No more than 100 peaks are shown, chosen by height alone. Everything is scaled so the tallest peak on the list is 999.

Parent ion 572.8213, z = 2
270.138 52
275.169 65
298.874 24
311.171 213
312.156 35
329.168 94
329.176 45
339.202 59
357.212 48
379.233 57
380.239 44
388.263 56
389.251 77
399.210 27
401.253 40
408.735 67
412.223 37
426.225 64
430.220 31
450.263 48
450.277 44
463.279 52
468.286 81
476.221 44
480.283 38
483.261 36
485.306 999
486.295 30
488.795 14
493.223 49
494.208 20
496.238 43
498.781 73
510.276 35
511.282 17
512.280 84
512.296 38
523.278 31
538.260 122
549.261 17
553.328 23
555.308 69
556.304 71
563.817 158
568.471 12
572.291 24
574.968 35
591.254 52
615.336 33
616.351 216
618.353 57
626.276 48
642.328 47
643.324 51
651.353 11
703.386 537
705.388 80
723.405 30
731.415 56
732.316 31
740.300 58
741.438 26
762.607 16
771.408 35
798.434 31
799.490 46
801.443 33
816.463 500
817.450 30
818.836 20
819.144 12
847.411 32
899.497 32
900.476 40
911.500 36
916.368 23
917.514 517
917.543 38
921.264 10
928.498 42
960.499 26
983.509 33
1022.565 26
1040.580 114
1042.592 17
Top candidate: NLTLSMPIQK (very high, 99%)
Chemical formula: C50H89N13O15S; Calculated mass: 1143.6322 Da; Error: -3.6 ppm; Matched intensity: 59%; Backbone bonds with an ion: 7 of 9; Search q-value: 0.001; Source protein: TonB-dependent Receptor Plug Domain (SAMN05444388_101504, A0A1M5GPF1); Species: Flavobacterium johnsoniae; Cleavage: one end was not made by the enzyme
Fragment annotation: {"275.169": "y2", "311.171": "b3-H2O", "312.156": "b3-NH3", "329.176": "b3", "339.202": "int(PIQ)", "388.263": "y3", "408.735": "y7(2+)", "450.263": "y8-H2O(2+)", "468.286": "y4-NH3", "485.306": "y4", "512.280": "b5-NH3", "563.817": "parent-H2O(2+)", "616.351": "y5", "642.328": "b6-H2O", "643.324": "b6-NH3", "703.386": "y6", "816.463": "y7", "899.497": "y8-H2O", "900.476": "y8-NH3", "917.514": "y8"}

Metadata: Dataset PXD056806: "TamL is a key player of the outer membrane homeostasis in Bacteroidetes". Species sampled: Flavobacterium johnsoniae. The sample: medium: CYE medium. Proteolytic enzyme: trypsin. These spectra were measured on timsTOF Pro.